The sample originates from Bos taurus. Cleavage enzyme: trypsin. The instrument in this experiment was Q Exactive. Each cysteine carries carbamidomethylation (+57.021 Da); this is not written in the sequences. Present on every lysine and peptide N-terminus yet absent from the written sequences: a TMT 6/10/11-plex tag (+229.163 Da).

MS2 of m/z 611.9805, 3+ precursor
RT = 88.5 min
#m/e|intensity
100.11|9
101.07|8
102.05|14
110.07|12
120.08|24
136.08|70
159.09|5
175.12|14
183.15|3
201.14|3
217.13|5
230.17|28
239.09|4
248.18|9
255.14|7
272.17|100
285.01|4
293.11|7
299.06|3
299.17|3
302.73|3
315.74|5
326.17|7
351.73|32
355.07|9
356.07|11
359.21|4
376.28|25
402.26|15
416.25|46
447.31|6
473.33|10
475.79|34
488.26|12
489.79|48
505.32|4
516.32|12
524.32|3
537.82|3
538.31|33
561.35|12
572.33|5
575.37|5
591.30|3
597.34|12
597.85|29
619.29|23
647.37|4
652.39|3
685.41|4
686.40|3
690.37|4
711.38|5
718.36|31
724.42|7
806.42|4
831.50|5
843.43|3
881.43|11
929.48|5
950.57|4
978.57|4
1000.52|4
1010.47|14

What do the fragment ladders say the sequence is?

The precursor at m/z 611.9805, charge 3+, has a neutral mass of 1832.920 Da.

We read the y series from the C-terminus, starting from water plus a proton (19.018):
y1 175.12: +156.10 = R
y2 272.17: +97.05 = P
y 597.34: +325.17 = a gap, not read here
y 711.38: +114.04 = N
What is left from the last y ion to MH+: 1122.55 = a gap, not read here

b ions read from the N-terminal end; the starting point is a proton (1.007):
b1 359.21: +358.20 = E with the terminal +229.16
b2 488.26: +129.05 = E
b3 619.29: +131.03 = M
b4 718.36: +99.07 = V
b5 881.43: +163.07 = Y
b6 1010.47: +129.04 = E

Across the two ladders, b 1010.47 to the complement of y 711.38: 113.08 = L/I

Sequence with mass gaps: EEMVYELN{325.17}PR. Leu and Ile weigh the same, so both are written L.

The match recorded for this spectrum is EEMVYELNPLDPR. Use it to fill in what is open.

The gap of 325.17 is PLD, calculated 325.164.
Calculated mass 1832.918 Da; observed 1832.920 Da.

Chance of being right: 0.99
Interpreted peaks: imm E (102.05), imm Y (136.08), y1 (175.12), whole tag (230.17), y2-NH3 (255.14), y2 (272.17), y5++ (299.17), internal PLD (326.17), b1 (359.21), b2 (488.26), a3 (591.30), y5 (597.34), b3 (619.29), a4 (690.37), y6 (711.38), b4 (718.36), b5 (881.43), b6 (1010.47)